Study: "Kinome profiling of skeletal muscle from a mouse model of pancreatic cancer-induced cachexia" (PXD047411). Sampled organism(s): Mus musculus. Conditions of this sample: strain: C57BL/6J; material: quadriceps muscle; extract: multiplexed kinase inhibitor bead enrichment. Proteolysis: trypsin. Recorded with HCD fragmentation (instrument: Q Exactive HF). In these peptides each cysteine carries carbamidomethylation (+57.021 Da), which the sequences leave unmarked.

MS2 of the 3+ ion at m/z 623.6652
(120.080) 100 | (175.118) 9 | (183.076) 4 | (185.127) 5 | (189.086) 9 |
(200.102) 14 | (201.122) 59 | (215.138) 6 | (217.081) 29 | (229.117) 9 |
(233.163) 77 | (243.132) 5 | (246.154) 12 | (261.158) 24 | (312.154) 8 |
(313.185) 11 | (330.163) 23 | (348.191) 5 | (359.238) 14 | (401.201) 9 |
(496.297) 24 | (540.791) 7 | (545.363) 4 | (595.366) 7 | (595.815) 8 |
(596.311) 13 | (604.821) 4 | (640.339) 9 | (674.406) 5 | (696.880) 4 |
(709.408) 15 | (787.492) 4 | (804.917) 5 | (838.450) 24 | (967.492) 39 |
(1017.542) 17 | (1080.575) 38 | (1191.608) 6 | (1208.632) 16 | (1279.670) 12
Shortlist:
1. FLSELAQLEENVHLAR (confidence 99%)
Modifications: none; Formula: C83H133N23O26; Mass error: -2.9 ppm; Intensity explained: 94%; From protein: Myomesin 2 (Myom2, Q14BI5); Neutral mass: 1867.974 Da; Residues the ladder does not order: F1-L2
What each peak is: 120.080 -> immonium F | 175.118 -> y1 | 185.127 -> internal-LA | 189.086 -> internal-SE-CO | 200.102 -> internal-AQ | 201.122 -> internal-LS | 215.138 -> internal-EL-CO | 217.081 -> internal-SE | 233.163 -> a2 | 243.132 -> internal-EL | 246.154 -> y2 | 261.158 -> b2 | 312.154 -> internal-LSE-H2O | 313.185 -> internal-LAQ | 330.163 -> internal-LSE | 348.191 -> b3 | 359.238 -> y3 | 401.201 -> internal-SELA | 496.297 -> y4 | 540.791 -> y9++ | 595.366 -> y5 | 595.815 -> y10-H2O++ | 596.311 -> y10-NH3++ | 604.821 -> y10++ | 640.339 -> y11++ | 696.880 -> y12++ | 709.408 -> y6 | 804.917 -> y14++ | 838.450 -> y7 | 967.492 -> y8 | 1080.575 -> y9 | 1191.608 -> y10-NH3 | 1208.632 -> y10 | 1279.670 -> y11
Likely also present: DIDDLELTLAK, 2+, precursor 623.33. Ions: 229.117 -> b2 | 545.363 -> y5 | 674.406 -> y6 | 787.492 -> y7 | 1017.542 -> y9